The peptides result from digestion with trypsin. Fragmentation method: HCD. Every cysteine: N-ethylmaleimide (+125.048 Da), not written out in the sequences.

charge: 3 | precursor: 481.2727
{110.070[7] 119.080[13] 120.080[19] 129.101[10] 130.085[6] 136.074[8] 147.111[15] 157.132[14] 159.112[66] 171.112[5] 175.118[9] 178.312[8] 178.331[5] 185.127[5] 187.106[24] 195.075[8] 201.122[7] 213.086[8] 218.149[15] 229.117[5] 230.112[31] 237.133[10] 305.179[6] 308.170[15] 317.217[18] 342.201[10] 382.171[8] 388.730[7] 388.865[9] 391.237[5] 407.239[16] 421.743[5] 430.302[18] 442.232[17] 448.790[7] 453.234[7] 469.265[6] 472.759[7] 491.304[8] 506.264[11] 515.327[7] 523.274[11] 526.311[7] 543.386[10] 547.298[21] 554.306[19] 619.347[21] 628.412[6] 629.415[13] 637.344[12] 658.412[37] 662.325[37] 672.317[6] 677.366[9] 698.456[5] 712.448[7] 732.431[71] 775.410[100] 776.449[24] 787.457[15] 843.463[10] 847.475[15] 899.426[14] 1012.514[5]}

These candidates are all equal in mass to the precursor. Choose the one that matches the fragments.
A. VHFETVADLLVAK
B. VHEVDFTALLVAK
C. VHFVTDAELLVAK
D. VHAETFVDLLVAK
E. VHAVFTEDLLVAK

Candidate E. b and y ions matched: 10 for A, 9 for B, 9 for C, 11 for D and 14 for E.

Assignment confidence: 0.99
Labelled peaks: 110.070 Imm-H, 120.080 Imm-F, 129.101 y(1)-H2O, 130.085 y(1)-NH3, 147.111 y(1), 159.112 y(3)(2+), 201.122 y(2)-NH3, 218.149 y(2), 237.133 b(2), 308.170 b(3), 317.217 y(3), 342.201 int(DLL), 407.239 b(4), 430.302 y(4), 526.311 a(5), 543.386 y(5), 554.306 b(5), 637.344 b(6)-H2O, 658.412 y(6), 787.457 y(7), 899.426 b(8), 1012.514 b(9)